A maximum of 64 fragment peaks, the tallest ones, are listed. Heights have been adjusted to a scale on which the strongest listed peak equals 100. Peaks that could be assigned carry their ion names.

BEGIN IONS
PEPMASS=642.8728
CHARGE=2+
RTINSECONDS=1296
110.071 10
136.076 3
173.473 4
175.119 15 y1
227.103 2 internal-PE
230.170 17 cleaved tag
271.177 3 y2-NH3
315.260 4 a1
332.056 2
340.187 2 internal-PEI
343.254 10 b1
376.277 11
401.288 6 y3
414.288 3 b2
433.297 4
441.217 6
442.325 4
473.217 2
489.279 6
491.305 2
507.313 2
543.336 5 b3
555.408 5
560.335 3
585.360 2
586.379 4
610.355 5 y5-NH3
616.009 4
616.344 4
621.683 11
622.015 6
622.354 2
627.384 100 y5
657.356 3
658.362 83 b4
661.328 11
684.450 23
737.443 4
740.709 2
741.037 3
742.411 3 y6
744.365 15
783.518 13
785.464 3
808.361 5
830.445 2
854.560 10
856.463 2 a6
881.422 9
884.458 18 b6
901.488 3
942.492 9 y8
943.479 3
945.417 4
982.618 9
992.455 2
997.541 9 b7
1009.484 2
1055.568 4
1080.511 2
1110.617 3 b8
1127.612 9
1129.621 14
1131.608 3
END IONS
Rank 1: [+229.1629]-LAEDPEILR (0.99)
Modified residues: a TMT 6/10/11-plex tag on the N-terminus | Theoretical neutral mass: 1283.7288 Da | Error: +1.7 ppm | Matched intensity: 54% | Bonds covered: 7 of 8 | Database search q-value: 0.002 | Taxon: Chlamydomonas reinhardtii | Observed mass: 1283.731 Da | Order not shown by the fragments: P5-E6

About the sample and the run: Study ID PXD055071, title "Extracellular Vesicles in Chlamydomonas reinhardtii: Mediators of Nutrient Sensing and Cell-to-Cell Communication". Sampled organism(s): Chlamydomonas reinhardtii. The sample: material: extracellular vesicles from culture medium. Protease: trypsin. Instrument and fragmentation method: Orbitrap Fusion, HCD.